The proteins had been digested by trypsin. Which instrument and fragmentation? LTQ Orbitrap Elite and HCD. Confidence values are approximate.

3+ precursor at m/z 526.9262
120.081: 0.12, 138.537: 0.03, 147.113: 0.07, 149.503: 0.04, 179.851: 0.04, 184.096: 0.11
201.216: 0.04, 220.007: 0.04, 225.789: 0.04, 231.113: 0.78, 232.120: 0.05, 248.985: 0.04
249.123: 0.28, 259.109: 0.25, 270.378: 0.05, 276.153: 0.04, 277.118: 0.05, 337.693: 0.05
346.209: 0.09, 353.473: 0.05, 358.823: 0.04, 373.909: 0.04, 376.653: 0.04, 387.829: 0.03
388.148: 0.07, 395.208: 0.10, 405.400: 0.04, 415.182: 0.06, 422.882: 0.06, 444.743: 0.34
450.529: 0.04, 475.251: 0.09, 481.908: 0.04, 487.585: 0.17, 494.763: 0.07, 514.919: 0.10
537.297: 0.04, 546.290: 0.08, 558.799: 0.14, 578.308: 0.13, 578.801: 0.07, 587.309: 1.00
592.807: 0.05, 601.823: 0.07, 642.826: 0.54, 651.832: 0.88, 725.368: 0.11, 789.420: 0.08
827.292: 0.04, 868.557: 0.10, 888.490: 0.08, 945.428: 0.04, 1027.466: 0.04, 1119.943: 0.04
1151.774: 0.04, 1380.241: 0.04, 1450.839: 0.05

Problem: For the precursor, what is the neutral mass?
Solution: 1577.757 Da. Working: subtract the proton mass 1.00728 from the m/z, then multiply by 3.

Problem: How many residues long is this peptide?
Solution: A total of 13 residues.

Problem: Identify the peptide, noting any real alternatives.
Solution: EFEGK[Succinyl]VDKAEAQK - 99%

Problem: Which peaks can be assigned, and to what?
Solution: immonium F 120.081, y1 147.113, a2 249.123, b2-H2O 259.109, b2 277.118, y6++ 337.693, y3 346.209, b3-H2O 388.148, y7++ 395.208, int. EGK[Succinyl] 415.182, y8++ 444.743, y4 475.251, y5 546.290, y9++ 558.799, y10-H2O++ 578.308, y10-NH3++ 578.801, y10++ 587.309, y11-H2O++ 642.826, y11++ 651.832, y12++ 725.368

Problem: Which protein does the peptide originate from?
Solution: Import motor subunit, mitochondrial (SSC1, P0CS90), residues 575 to 587.

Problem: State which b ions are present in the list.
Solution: b2.